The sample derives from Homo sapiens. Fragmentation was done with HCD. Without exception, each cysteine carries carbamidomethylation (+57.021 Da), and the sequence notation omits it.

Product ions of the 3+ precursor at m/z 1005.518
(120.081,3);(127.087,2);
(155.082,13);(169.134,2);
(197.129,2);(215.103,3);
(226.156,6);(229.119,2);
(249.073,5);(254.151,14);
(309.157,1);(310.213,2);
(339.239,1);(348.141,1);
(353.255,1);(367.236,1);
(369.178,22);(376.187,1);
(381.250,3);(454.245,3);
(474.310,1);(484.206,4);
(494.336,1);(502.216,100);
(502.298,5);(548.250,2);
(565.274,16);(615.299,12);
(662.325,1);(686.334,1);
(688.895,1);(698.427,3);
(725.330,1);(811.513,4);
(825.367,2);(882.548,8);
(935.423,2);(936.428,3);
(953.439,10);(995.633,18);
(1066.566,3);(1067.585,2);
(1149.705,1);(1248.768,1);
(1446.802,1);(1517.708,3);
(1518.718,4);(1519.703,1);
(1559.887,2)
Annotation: [(502.216, "y5"), (369.178, "internal-PGVD"), (565.274, "internal-PPNAGQ"), (254.151, "internal-PGV"), (155.082, "internal-PG"), (615.299, "y6"), (953.439, "b8"), (249.073, "y2"), (484.206, "y5-H2O"), (1518.718, "b14 isotope"), (381.250, "internal-PVIA"), (1517.708, "b14"), (120.081, "imm F"), (936.428, "b8-H2O isotope"), (215.103, "internal-VD"), (310.213, "internal-LPV"), (935.423, "b8-H2O"), (197.129, "internal-PV"), (229.119, "b2"), (127.087, "internal-PG-CO"), (169.134, "internal-PV-CO"), (376.187, "b3"), (686.334, "y7"), (494.336, "internal-PVIAL"), (309.157, "internal-PPN"), (348.141, "y3"), (367.236, "internal-LPGV")]
Top hit: VEFFSSQQPPNAGQPPPPLPVIALPGVDD isolated at M+1
Confidence: 90%
Modified residues: none
Chemical formula: C139H209N33O42
Backbone bonds with an ion: 9 of 28
Species: Homo sapiens
Observed mass: 3013.532 Da (M+1 peak)